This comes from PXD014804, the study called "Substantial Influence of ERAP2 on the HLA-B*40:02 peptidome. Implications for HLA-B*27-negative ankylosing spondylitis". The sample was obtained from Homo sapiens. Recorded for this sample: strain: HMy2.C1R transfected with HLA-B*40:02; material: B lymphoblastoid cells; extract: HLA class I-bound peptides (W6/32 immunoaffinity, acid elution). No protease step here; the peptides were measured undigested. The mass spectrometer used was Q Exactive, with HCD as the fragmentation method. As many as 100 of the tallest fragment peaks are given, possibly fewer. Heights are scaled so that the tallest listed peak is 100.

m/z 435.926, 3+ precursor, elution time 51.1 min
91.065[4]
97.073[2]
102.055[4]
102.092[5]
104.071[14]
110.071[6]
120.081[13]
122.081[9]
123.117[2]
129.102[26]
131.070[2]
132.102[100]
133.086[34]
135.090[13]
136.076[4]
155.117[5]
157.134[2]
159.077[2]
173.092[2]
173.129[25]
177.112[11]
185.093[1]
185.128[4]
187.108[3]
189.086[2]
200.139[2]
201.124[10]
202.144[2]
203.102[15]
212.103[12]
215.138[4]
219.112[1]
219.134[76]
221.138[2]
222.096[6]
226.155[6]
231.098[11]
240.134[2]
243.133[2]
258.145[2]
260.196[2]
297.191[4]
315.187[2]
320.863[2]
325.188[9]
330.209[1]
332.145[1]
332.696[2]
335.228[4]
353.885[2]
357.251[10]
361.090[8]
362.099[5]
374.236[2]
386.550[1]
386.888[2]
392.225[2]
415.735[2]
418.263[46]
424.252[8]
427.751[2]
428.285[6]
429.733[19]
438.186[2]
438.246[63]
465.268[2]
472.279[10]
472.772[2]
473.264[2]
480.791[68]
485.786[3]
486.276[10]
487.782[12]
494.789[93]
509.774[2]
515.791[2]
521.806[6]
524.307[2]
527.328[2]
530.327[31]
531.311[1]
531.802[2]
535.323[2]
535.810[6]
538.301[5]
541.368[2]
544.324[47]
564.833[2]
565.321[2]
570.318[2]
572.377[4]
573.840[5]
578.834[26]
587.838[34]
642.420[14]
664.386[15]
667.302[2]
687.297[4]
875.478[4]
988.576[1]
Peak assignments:
imm. E	102.055
imm. H	110.071
y1	132.102
b3-H2O++	177.112
int(VS)	187.108
y2-H2O	201.124
int(PN)	212.103
int(EL-CO)	215.138
y2	219.134
b2-H2O	240.134
int(EL)	243.133
b2	258.145
int(PNI)	325.188
b5++	332.696
b7-NH3++	429.733
b7++	438.246
b8-H2O++	485.786
b8-NH3++	486.276
b8++	494.789
b4	527.328
b9-H2O++	535.323
b9-NH3++	535.810
b9++	544.324
b10-H2O++	578.834
b10++	587.838
b5	664.386
b7	875.478
b8	988.576
ID: KELRHPNIVSL - 99%
Modified residues: none
Chemical formula: C58H100N18O16
Intensity explained: 53%
Bond coverage: 7 of 10
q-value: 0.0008
Source protein: Cyclin-dependent kinase 1 (CDK1, P06493)
Location: 56-66
Neutral mass: 1304.756 Da
Order not fixed by the main ion series: K1-E2, L3-R4, P6-N7